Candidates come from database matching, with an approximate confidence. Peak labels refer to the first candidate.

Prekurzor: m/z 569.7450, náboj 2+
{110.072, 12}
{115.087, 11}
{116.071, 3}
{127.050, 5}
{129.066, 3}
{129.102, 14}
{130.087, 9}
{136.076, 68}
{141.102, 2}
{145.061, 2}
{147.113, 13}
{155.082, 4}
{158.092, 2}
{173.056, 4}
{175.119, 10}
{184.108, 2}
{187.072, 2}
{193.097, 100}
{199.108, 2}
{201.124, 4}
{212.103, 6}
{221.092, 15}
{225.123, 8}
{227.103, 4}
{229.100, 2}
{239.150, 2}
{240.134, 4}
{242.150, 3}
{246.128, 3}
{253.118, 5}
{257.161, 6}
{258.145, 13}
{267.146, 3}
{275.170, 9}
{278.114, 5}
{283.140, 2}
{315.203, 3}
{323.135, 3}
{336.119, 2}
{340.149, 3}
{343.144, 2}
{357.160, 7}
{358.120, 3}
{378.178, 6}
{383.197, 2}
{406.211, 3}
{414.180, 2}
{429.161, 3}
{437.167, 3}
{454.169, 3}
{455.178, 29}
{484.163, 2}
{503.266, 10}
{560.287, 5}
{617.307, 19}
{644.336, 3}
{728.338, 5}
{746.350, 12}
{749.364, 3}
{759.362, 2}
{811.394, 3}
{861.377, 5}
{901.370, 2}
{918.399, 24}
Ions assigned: 147.113: y1; 275.170: y2; 406.211: y3; 503.266: y4; 560.287: y5; 617.307: y6; 746.350: y7; 861.377: y8; 918.399: y9; 221.092: b2; 278.114: b3; 129.102: y1-H2O; 130.087: y1-NH3; 257.161: y2-H2O; 258.145: y2-NH3; 728.338: y7-H2O; 901.370: y9-NH3; 193.097: a2; 145.061: internal GD-CO; 155.082: internal GP; 173.056: internal GD; 187.072: internal EG; 212.103: internal GGP; 229.100: internal PM; 336.119: internal YGD; 343.144: internal GGPM; 357.160: internal PMQ; 414.180: internal GPMQ; 136.076: imm Y
Best hit: GYGDEGGPMQK
Probability: 99%
Runners-up: none
Elemental formula: C47H71N13O18S
Calculated mass: 1137.4761 Da
Mass error: -0.5 ppm
Share of listed intensity explained: 70%
Neutral mass: 1137.475 Da
Residues the ladder does not order: G1-Y2

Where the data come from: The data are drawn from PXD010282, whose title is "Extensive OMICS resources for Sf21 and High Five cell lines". The study covers Spodoptera frugiperda and Trichoplusia ni. Peptides were generated by digestion with trypsin. Fragments with a clear isotope pattern were recalculated as singly charged ions.